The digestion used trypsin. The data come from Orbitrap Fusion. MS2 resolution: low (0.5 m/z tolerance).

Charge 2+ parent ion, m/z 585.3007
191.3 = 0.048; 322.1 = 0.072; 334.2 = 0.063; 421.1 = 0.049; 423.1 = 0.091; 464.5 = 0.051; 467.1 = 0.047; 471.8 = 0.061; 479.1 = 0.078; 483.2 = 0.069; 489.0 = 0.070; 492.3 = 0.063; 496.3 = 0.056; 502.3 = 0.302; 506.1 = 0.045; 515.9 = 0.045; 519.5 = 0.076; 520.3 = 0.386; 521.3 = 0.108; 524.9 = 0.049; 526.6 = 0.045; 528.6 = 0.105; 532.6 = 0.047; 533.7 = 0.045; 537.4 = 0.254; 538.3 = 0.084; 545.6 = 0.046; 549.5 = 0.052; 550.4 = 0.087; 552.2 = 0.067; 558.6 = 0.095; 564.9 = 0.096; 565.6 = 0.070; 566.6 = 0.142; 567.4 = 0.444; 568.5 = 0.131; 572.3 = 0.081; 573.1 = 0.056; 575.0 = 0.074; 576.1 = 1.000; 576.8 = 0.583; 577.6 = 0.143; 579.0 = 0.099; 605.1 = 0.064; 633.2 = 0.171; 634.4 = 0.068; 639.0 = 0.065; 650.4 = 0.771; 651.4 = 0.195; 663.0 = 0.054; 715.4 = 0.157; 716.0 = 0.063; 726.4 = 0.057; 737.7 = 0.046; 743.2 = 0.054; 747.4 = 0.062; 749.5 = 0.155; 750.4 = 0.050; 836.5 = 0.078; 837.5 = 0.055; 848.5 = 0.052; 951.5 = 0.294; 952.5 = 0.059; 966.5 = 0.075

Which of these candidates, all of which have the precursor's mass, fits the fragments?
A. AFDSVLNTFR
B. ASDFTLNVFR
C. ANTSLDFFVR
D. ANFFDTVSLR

It's A: AFDSVLNTFR.

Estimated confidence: 0.99
What each peak is:
322.1 → y2
423.1 → y3
537.4 → y4
650.4 → y5
749.5 → y6
836.5 → y7
951.5 → y8
334.2 → b3
421.1 → b4
520.3 → b5
633.2 → b6
747.4 → b7
848.5 → b8
502.3 → b5-H2O
492.3 → a5
576.1 → p-H2O 2+
521.3 → b5 isotope
538.3 → y4 isotope
651.4 → y5 isotope
750.4 → y6 isotope
837.5 → y7 isotope
952.5 → y8 isotope